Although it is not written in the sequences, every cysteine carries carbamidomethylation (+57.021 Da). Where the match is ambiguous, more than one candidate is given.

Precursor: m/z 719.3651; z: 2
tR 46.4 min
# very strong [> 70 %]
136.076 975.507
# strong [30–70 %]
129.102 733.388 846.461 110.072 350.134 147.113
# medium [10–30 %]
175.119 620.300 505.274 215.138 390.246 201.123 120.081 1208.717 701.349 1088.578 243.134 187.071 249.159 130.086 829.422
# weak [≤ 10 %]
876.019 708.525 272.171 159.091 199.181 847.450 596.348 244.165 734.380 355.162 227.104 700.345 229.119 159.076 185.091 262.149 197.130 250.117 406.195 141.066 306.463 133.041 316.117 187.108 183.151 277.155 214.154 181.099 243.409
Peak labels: {"129.102": "y1-H2O", "130.086": "y1-NH3", "136.076": "Y immonium", "147.113": "y1", "159.076": "a2", "187.071": "b2", "201.123": "internal LD-CO", "215.138": "internal LE-CO", "229.119": "internal LD", "243.134": "internal LE", "249.159": "internal YL-CO", "277.155": "internal YL", "350.134": "b3", "390.246": "y3", "406.195": "internal EYL", "505.274": "y4", "620.300": "y5", "733.388": "y6", "846.461": "y7", "975.507": "y8", "1088.578": "y9"}
Top hit: GEYLEILDDSRK
Match confidence: confident
Next best: none
Elemental formula: C62H100N16O23
Theoretical neutral mass: 1436.7147 Da
Precursor mass error: +0.6 ppm
Matched intensity: 67%
Bond coverage: 9 of 11
Source protein: Epidermal growth factor receptor kinase substrate 8-like protein 1 isoform X1 (408693, A0A7M7IEB6)
Precursor neutral mass: 1436.716 Da

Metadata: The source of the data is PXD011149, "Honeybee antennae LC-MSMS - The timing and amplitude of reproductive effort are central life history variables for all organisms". The specimen is from Apis mellifera. Protein cleavage by trypsin. Acquisition instrument: Q Exactive.